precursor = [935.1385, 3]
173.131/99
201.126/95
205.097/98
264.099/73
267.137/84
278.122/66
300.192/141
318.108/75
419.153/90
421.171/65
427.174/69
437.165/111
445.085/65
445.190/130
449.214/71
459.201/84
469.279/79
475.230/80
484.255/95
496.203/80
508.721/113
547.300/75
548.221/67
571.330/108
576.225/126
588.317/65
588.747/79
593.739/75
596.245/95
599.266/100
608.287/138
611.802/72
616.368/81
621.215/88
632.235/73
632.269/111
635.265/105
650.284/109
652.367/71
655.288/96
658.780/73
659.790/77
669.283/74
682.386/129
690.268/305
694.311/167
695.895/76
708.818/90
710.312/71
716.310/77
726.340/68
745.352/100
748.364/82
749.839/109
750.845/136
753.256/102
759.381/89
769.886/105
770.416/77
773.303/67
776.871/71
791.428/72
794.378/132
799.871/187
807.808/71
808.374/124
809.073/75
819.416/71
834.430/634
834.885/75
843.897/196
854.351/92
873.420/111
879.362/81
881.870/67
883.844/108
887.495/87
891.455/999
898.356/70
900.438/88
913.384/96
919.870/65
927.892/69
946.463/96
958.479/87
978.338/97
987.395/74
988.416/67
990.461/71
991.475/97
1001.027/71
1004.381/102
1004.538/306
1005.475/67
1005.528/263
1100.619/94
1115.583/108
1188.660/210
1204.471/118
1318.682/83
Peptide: TVVPADYENPEAESIALIGPNSFEIK
Confidence: tentative
Fragment matches:
834.430  y7
891.455  y8
1004.538  y9
1188.660  y11
201.126  b2
300.192  b3
173.131  a2
576.225  internal PADYE
690.268  internal PADYEN

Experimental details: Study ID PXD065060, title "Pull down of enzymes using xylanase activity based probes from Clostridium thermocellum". Organism of origin: Acetivibrio thermocellus DSM 2360. Sample details: strain: DSM 2360; material: secretome; medium: MTC medium with cellobiose. The digesting enzyme was trypsin. Tandem mass spectra were obtained on timsTOF HT.